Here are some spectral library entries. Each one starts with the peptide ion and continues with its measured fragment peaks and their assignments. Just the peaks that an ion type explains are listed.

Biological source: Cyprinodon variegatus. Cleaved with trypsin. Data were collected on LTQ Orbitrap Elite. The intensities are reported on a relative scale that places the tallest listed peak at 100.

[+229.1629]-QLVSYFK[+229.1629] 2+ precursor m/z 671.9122
(230.1700 100) intact tag
(330.2341 32) a1
(358.2288 74) b1
(376.2758 33) y1
(443.3194 16) a2
(471.3119 46) b2
(523.3427 13) y2
(542.3868 8) a3
(570.3824 18) b3
(657.4122 15) b4
(686.4055 13) y3
(773.4404 23) y4
(792.4767 6) a5
(820.4766 8) b5
(872.5065 17) y5
(1342.8140 24) precursor
Confidence: firm, 99%

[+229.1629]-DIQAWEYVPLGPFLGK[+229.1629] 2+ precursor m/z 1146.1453
(230.1699 46) intact tag
(345.1970 51) b1
(430.2838 40) a2
(433.2966 44) y2
(546.3785 23) y3
(586.3373 55) b3
(657.3709 49) b4
(847.5159 26) y6
(972.4907 100) b6
(1057.6545 30) y8
Confidence: firm, 99%

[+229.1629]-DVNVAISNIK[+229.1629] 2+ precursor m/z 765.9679
(230.1701 100) intact tag
(285.1561 5) NVA internal
(313.1870 9) VNV internal
(345.1971 81) b1
(376.2757 40) y1
(416.2707 22) a2
(444.2655 32) b2
(489.3591 18) y2
(530.3134 16) a3
(558.3090 89) b3
(603.4019 10) y3
(629.3816 42) a4
(657.3765 48) b4
(690.4349 43) y4
(700.4148 5) a5
(728.4136 73) b5
(803.5177 21) y5
(813.4974 6) a6
(824.4740 6) b6-NH3
(841.4968 17) b6
(874.5521 19) y6
(910.5220 5) b7-H2O
(928.5338 13) b7
(973.6190 8) y7
(1042.5753 14) b8
(1087.6628 10) y8
(1530.9196 40) precursor
Confidence: firm, 99%

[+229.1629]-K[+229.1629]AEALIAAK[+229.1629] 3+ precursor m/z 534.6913
(230.1701 42) intact tag
(294.2174 5) b1++
(376.2757 23) y1
(447.3125 25) y2
(518.3495 49) y3
(587.4265 4) b1
(630.4697 10) a2
(631.4326 20) y4
(658.4672 9) b2
(744.5186 6) y5
(759.5090 40) a3
(787.5066 99) b3
(815.5583 4) y6
(830.5500 46) a4
(858.5441 100) b4
(943.6305 49) a5
(971.6285 82) b5
(1015.6332 6) y8
(1084.7034 27) b6
(1226.7811 3) b8
Confidence: firm, 99%

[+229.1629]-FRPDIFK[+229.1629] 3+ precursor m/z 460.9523
(112.0872 6) R-NH3 immonium
(120.0809 37) F immonium
(230.1703 63) intact tag
(267.1744 15) b2++
(349.2447 6) a1
(376.2762 40) y1
(377.2389 13) b1
(516.3120 27) b2-NH3
(523.3439 56) y2
(636.4266 14) y3
(728.3915 51) b4-NH3
(745.4171 100) b4
(848.5061 14) y5
Confidence: good, 95%

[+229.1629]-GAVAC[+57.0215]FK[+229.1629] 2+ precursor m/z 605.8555
(120.0806 4) F immonium
(133.0429 3) C(cam) immonium
(230.1703 100) intact tag
(259.1967 6) a1
(287.1920 18) b1
(330.2341 25) a2
(358.2288 42) b2
(376.2758 19) y1
(429.3027 20) a3
(457.2971 29) b3
(523.3434 15) y2
(528.3350 23) b4
(660.3691 12) a5
(683.3755 19) y3
(688.3676 17) b5
(754.4115 23) y4
(835.4312 6) b6
(853.4744 6) y5
(924.5160 5) y6
(1210.7029 53) precursor
Confidence: firm, 99%